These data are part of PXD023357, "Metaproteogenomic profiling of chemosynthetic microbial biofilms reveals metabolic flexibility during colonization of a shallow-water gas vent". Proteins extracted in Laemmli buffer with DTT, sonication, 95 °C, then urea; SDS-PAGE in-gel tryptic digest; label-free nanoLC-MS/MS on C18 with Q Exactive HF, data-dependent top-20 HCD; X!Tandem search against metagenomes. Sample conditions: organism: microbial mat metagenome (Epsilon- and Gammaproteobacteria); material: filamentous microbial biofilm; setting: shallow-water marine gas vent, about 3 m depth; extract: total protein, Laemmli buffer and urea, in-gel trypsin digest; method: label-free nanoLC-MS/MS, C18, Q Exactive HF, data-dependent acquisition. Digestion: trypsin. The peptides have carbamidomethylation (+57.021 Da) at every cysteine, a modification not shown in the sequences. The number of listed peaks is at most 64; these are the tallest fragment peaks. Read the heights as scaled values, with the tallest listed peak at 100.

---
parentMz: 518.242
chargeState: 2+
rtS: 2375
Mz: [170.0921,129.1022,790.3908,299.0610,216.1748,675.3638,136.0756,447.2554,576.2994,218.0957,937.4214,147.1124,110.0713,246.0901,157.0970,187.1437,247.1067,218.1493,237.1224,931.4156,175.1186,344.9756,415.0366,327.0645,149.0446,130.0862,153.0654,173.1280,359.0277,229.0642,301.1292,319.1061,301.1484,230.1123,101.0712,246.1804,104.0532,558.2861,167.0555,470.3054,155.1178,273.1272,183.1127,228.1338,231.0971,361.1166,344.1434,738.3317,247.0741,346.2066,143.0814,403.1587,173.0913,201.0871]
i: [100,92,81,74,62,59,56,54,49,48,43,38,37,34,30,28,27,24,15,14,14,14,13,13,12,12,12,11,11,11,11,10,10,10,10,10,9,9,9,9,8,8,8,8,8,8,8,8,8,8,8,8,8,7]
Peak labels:
147.11,y1
218.15,y2
346.21,y3
447.26,y4
576.30,y5
675.36,y6
790.39,y7
246.09,b2
361.12,b3
129.10,y1-H2O
130.09,y1-NH3
558.29,y5-H2O
229.06,b2-NH3
218.10,a2
301.15,internal TQA
344.14,internal DVE
101.07,immonium Q
104.05,immonium M
What it could be: {"NMDVETQAK": "very high"}
Elemental formula: C41H70N12O17S
Monoisotopic mass: 1034.4703 Da
Intensity explained: 44%
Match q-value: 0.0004
Observed mass: 1034.469 Da